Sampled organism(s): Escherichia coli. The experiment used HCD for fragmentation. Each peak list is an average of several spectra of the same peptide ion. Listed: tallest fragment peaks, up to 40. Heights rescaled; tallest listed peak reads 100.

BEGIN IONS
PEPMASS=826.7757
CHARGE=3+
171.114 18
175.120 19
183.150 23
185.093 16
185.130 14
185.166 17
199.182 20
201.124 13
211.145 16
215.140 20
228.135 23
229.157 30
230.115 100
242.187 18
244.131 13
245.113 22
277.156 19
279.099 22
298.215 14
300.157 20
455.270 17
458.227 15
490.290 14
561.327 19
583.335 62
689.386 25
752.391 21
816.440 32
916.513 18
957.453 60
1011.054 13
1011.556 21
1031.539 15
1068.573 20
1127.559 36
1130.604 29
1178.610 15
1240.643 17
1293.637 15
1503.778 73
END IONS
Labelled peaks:
490.290 y4
561.327 y5 +A
689.386 y6 +Q
916.513 y8 +NL
1031.539 y9 +D
1178.610 y10 +F
1293.637 y11 +D
1503.778 y13 +PL
752.391 y13^2
816.440 y14^2 +K
1011.054 y17^2 +YLI
1068.573 y18^2 +D
230.115 b3 +TGA
458.227 b5 +LD
300.157 internal-ALD
1011.556 y17^2 isotope
Suggested sequence: TGALDYLIKPLDFDNLQATLEK (firm, 99%)
PTMs: none | Share of listed intensity explained: 44% | Backbone bonds with an ion: 12 of 21 | Species: Escherichia coli | Stretches of unproven order: T1-A3, Y6-I8, P10-L11, N15-L16, T19-K22